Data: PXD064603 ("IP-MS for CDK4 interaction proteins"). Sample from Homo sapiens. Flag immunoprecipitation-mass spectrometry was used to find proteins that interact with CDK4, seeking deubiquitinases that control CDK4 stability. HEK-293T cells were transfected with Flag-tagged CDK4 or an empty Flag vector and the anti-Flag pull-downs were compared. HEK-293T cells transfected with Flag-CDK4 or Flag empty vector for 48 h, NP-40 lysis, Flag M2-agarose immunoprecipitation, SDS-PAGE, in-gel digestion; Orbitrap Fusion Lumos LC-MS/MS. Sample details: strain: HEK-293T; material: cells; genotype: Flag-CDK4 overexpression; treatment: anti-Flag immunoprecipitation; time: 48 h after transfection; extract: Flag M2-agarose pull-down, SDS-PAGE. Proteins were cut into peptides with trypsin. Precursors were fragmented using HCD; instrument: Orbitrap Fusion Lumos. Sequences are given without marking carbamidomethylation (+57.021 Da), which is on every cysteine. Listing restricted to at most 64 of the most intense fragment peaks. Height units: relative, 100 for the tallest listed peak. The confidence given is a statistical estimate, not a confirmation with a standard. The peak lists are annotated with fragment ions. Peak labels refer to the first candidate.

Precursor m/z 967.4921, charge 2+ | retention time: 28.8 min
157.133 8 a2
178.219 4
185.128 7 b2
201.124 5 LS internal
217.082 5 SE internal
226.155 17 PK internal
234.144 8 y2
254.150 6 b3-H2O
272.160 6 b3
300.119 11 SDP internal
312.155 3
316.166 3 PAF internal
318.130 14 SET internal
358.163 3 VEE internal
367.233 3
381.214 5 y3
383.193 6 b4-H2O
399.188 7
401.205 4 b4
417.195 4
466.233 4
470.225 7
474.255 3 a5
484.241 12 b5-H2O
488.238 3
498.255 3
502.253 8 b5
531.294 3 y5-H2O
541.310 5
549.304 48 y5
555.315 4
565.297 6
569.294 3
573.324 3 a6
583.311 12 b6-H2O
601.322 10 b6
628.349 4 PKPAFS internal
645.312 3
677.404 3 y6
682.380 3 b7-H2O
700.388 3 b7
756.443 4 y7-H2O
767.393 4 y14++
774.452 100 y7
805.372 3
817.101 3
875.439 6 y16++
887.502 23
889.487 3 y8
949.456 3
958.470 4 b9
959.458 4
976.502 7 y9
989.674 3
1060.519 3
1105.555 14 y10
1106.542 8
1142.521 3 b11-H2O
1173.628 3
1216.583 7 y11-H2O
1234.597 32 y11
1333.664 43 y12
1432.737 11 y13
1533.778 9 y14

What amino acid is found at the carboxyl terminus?
K, lysine.

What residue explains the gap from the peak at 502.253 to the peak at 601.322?
The separation is 99.069, consistent with valine (V) at residue mass 99.068.

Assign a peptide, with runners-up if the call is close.
ALSETVVEESDPKPAFSK (confident)

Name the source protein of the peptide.
Volume-regulated anion channel subunit LRRC8A (LRRC8A, Q8IWT6), residues 172 to 189.

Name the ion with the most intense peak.
At m/z 774.452: y7, corresponding to the last 7 residues (PKPAFSK), charge 1+.

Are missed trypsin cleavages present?
Count: 0.

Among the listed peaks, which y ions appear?
y2, y3, y5, y6, y7, y8, y9, y10, y11, y12, y13, y14 and y16.